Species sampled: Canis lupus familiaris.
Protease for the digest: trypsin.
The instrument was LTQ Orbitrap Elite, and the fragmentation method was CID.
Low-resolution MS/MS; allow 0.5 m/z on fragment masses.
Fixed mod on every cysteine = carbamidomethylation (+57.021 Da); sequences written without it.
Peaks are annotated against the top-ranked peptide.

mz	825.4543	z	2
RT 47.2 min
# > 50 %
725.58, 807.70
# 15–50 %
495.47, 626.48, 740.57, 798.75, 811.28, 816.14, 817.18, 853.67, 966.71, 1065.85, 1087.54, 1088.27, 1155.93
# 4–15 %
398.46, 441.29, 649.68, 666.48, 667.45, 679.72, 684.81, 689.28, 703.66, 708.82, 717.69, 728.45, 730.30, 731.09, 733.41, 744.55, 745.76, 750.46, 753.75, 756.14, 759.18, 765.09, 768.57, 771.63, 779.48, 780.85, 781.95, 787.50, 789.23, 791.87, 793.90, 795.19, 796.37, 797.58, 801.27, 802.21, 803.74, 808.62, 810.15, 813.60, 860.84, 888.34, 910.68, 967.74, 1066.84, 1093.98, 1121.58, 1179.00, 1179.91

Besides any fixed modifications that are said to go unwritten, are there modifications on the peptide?
No, none to report.

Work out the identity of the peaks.
398.46,y4
495.47,y5
626.48,y6
740.57,y7
853.67,y8
966.71,y9
1065.85,y10
1179.00,y11
797.58,b8
910.68,b9
1155.93,b11
666.48,b7-H2O
667.45,b7-NH3
967.74,y9 isotope
1066.84,y10 isotope

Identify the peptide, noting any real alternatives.
SQGAQLVLLNMPGPPK (99%)

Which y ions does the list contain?
y4, y5, y6, y7, y8, y9, y10 and y11.

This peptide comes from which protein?
Solute carrier family 12 member 7 (A0A8C0TRI8), residues 1058 to 1073; number of other genes with the same peptide: 8.

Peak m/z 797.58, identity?
m/z 797.58 is due to b8, that is, the first 8 residues (SQGAQLVL), charge 1+.